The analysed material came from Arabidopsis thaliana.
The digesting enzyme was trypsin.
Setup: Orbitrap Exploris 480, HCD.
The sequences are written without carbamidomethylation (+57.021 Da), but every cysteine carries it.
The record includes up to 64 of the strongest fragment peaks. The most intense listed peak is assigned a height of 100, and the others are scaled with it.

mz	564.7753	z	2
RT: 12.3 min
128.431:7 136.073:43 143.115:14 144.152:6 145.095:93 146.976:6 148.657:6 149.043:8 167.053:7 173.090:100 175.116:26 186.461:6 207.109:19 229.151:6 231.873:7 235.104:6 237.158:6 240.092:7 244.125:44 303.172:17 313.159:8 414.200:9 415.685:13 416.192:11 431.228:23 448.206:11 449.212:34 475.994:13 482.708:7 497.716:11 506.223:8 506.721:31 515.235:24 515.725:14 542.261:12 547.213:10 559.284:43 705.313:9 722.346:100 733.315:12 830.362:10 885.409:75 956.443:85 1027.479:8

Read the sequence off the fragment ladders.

Given a precursor m/z of 564.7753 and a charge of 2+, the neutral mass equals 1127.536 Da.

y series, C-terminal end first, starting from the mass of water plus a proton (19.018):
y1 175.116: +156.098 = R
y ion 303.172: +128.056 = perhaps Q, or A + G (order unknown)
y ion 431.228: +128.056 = Q
y ion 559.284: +128.056 = Q
y ion 722.346: +163.062 = Y
y ion 885.409: +163.063 = Y
y ion 956.443: +71.034 = A
y ion 1027.479: +71.036 = A
From the final y ion to the whole peptide (MH+): 101.06 = T

b series, read from the N-terminus, beginning at a proton (1.007):
b2 173.090: +172.083 = perhaps A + T (order unknown)
b3 244.125: +71.035 = A

Reading, N- to C-terminus: TAAYYQQ(128.056 Da)R (unresolved stretches are given as masses).

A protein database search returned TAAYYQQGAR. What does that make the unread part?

128.056 = GA (calculated 128.059)
Calculated mass 1127.536 Da; observed 1127.536 Da.

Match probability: 0.99
Peak identities:
- 136.073: immonium Y
- 145.095: a2
- 173.090: b2
- 175.116: y1
- 207.109: int AY-CO
- 235.104: int AY
- 244.125: b3
- 303.172: y3
- 414.200: y4-NH3
- 431.228: y4
- 542.261: y5-NH3
- 559.284: y5
- 722.346: y6
- 885.409: y7
- 956.443: y8
- 1027.479: y9